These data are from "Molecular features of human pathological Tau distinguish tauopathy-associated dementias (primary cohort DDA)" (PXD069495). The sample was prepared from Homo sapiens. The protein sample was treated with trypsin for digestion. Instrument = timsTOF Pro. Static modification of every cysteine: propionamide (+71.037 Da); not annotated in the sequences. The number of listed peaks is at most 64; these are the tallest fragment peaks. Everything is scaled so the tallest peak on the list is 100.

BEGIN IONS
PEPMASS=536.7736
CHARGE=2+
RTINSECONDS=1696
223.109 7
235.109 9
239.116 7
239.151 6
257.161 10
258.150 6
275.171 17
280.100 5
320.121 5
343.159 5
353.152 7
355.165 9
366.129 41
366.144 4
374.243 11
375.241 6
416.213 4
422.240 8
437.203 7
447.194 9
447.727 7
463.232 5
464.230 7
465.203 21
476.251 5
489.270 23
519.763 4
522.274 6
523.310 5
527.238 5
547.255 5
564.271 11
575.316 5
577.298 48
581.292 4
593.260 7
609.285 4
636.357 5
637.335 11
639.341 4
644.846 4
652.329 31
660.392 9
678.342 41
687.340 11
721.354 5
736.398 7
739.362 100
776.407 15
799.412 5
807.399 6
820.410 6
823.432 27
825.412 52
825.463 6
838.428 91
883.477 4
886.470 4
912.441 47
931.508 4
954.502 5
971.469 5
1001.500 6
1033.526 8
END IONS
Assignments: y2 +QK (275.17), y3 +V (374.24), y4 +D (489.27), y5 +Y (652.33), y6 +S (739.36), y7 +V (838.43), y8 +Y (1001.50), b2 +AY (235.11), y2-H2O (257.16), y2-NH3 (258.15), y6-H2O (721.35), y7-H2O (820.41), int SYD (366.13), int VSYD (465.20)
Peptide matches:
- AYVSYDVQK | 0.99
Modified residues: none
Chemical formula: C49H73N11O16
Calculated mass: 1071.5237 Da
Share of listed intensity explained: 43%
Bonds covered: 7 of 8
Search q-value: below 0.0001
Species: Homo sapiens
Measured neutral mass: 1071.533 Da
Residues whose order the peaks leave open: Q8-K9